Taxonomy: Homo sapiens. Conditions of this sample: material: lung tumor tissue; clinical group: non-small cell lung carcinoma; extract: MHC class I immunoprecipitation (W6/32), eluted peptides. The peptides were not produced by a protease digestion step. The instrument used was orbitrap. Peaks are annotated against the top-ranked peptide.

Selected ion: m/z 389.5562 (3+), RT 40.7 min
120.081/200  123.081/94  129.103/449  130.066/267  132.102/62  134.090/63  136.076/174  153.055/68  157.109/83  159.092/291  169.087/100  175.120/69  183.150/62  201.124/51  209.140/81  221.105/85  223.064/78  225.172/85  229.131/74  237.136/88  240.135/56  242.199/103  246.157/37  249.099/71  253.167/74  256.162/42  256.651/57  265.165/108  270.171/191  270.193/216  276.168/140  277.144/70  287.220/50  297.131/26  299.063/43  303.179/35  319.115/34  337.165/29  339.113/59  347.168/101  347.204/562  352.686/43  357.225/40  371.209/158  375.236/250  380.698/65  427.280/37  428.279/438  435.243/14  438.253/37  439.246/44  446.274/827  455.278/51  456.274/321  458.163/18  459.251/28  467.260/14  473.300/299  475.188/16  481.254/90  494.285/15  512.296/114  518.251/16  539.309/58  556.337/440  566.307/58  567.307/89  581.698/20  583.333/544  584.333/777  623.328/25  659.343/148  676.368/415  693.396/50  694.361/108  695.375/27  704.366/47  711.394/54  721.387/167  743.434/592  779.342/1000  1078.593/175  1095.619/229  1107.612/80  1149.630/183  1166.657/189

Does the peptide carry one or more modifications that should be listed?
No reportable modification.

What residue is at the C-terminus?
A, that is, alanine.

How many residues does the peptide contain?
Its length is 9 residues.

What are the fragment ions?
mz,ion
246.157,y2 +RA
347.204,y3 +T
446.274,y4 +V
583.333,y5 +H
711.394,y6 +Q
270.193,b2 +RL
456.274,b3 +W
584.333,b4 +Q
721.387,b5 +H
539.309,b8(2+) +VTR
229.131,y2-NH3
566.307,y5-NH3
694.361,y6-NH3
253.167,b2-NH3
439.246,b3-NH3
567.307,b4-NH3
704.366,b5-NH3
352.686,b5-NH3(2+)
242.199,a2
428.279,a3
556.337,a4
693.396,a5
1166.657,p
357.225,int. VTR
494.285,int. HVTR
159.092,immonium W

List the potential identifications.
RLWQHVTRA, confident

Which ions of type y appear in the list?
y2, y3, y4, y5 and y6.

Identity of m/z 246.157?
m/z 246.157 represents y2, namely the last 2 residues (RA), charge 1+.